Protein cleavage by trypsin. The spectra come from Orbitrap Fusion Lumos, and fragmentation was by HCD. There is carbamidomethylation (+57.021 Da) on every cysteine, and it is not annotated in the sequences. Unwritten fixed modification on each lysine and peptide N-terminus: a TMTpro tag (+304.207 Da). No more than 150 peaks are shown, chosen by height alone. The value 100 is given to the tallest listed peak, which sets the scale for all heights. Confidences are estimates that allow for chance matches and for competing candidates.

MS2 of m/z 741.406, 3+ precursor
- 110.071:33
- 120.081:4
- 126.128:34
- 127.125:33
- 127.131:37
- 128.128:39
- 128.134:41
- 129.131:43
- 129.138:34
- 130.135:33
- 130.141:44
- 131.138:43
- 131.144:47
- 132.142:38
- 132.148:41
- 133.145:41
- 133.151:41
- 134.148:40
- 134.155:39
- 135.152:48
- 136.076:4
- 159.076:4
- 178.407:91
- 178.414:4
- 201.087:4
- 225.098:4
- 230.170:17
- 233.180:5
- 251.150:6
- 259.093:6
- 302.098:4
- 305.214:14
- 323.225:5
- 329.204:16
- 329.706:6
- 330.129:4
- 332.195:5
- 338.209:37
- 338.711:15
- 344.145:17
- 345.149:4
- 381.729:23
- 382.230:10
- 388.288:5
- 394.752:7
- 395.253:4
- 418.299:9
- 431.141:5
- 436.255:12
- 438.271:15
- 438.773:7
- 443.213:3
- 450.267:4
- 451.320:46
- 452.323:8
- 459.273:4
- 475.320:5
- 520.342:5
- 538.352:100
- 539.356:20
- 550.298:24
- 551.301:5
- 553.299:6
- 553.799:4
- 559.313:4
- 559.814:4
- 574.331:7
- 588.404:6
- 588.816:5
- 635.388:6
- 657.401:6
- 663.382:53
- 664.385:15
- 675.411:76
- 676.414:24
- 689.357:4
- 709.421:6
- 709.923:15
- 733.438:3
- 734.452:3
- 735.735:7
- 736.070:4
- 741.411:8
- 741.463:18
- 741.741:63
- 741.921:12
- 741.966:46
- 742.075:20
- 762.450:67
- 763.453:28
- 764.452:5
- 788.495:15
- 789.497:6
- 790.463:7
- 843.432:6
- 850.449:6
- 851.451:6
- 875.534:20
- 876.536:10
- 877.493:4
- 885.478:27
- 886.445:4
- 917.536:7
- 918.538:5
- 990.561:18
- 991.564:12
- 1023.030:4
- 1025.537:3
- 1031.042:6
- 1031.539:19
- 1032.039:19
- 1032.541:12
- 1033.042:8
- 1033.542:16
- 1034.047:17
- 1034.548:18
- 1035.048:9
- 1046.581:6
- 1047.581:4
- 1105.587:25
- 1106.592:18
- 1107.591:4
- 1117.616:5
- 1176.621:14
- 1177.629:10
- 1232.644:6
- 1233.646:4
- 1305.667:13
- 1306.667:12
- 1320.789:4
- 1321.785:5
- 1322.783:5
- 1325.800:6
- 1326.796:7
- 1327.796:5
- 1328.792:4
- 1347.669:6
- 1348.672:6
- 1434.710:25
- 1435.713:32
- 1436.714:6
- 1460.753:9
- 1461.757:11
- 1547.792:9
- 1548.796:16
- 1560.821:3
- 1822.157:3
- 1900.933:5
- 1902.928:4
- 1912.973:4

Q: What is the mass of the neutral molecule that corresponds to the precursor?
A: 2221.196 Da; that is (m/z − 1.00728) times 3.

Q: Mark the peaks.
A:
451.320	y1
538.352	y2
675.411	y3
338.209	y3(2+)
788.495	y4
394.752	y4(2+)
917.536	y5
459.273	y5(2+)
1046.581	y6
1117.616	y7
559.313	y7(2+)
1232.644	y8
1347.669	y9
1460.753	y10
436.255	b1
550.298	b2
663.382	b3
762.450	b4
875.534	b5
990.561	b6
1105.587	b7
1176.621	b8
1305.667	b9
1434.710	b10
1547.792	b11
886.445	b13(2+)
520.342	y2-H2O
657.401	y3-H2O
329.204	y3-H2O(2+)
450.267	y5-H2O(2+)
635.388	a3
734.452	a4
735.735	parent-NH3(3+)
201.087	internal-AE
225.098	internal-HS
251.150	internal-IH
259.093	internal-EE
302.098	internal-DDA
330.129	internal-AEE
344.145	internal-LDD
431.141	internal-DDAE
443.213	internal-VLDD
110.071	imm H
305.214	cleaved tag
126.128	reporter ion
127.125	reporter ion
127.131	reporter ion
128.128	reporter ion
128.134	reporter ion
129.131	reporter ion
129.138	reporter ion
130.135	reporter ion
130.141	reporter ion
131.138	reporter ion
131.144	reporter ion
132.142	reporter ion
132.148	reporter ion
133.145	reporter ion
133.151	reporter ion
134.148	reporter ion
134.155	reporter ion
135.152	reporter ion
329.706	y3-H2O(2+) iso1
338.711	y3(2+) iso1
345.149	internal-LDD iso1
395.253	y4(2+) iso1
452.323	y1 iso1
539.356	y2 iso1
551.301	b2 iso1
559.814	y7(2+) iso1
664.385	b3 iso1
676.414	y3 iso1
736.070	parent-NH3(3+) iso1
763.453	b4 iso1
764.452	b4 iso2
789.497	y4 iso1
876.536	b5 iso1
918.538	y5 iso1
991.564	b6 iso1
1047.581	y6 iso1
1106.592	b7 iso1
1107.591	b7 iso2
1177.629	b8 iso1
1233.646	y8 iso1
1306.667	b9 iso1
1348.672	y9 iso1
1435.713	b10 iso1
1436.714	b10 iso2
1461.757	y10 iso1
1548.796	b11 iso1

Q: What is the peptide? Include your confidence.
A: MNLVLDDAEEIHSK
Confidence: 0.99

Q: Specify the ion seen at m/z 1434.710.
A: The signal at m/z 1434.710 is annotated b10: the first 10 residues (MNLVLDDAEE), charge 1+.

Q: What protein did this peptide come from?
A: Small nuclear ribonucleoprotein E (SNRPE, P62304), residues 54 to 67.

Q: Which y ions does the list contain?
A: y1, y2, y3, y4, y5, y6, y7, y8, y9 and y10.